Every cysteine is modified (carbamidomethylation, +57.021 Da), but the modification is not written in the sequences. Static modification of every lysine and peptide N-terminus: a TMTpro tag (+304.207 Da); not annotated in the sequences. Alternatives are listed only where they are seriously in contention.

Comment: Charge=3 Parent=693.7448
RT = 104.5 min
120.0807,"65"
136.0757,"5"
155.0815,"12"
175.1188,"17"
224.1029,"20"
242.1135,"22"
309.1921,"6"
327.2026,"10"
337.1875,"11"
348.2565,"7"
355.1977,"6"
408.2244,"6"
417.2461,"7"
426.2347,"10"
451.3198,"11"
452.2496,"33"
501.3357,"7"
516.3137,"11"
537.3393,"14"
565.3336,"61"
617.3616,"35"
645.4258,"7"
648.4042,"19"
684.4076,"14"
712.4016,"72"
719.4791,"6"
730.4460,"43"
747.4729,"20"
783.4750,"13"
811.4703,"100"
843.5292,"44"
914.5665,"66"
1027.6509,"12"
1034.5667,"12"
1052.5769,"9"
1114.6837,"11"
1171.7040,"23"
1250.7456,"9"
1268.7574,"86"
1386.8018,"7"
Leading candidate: M[Oxidation]IFVPGSIALLTVLER (99%)
Mods: oxidation on M1 | Precursor mass error: -0.4 ppm | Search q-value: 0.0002 | Precursor neutral mass: 2078.213 Da | Stretches of unproven order: L14-E15
Peak assignments: 120.0807 = immonium F, 155.0815 = internal PG, 175.1188 = y1, 224.1029 = internal PGS-H2O, 242.1135 = internal PGS, 355.1977 = internal PGSI, 417.2461 = y3, 426.2347 = internal PGSIA, 452.2496 = b1, 501.3357 = b2-CH4SO, 516.3137 = y4, 537.3393 = a2, 565.3336 = b2, 617.3616 = y5, 648.4042 = b3-CH4SO, 712.4016 = b3, 730.4460 = y6, 747.4729 = b4-CH4SO, 783.4750 = a4, 811.4703 = b4, 843.5292 = y7, 914.5665 = y8, 1027.6509 = y9, 1034.5667 = b7-H2O, 1052.5769 = b7, 1114.6837 = y10, 1171.7040 = y11, 1250.7456 = y12-H2O, 1268.7574 = y12

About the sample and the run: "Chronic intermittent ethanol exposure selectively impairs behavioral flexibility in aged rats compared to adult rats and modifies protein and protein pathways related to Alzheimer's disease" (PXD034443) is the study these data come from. The biological source of the sample is Rattus norvegicus. Recorded for this sample: material: hippocampus; time: aged (70 weeks old at start); tmt mix: ethanol gavage and water gavage rats; fraction: 17. The proteins underwent trypsin digestion. Data acquired on Q Exactive HF.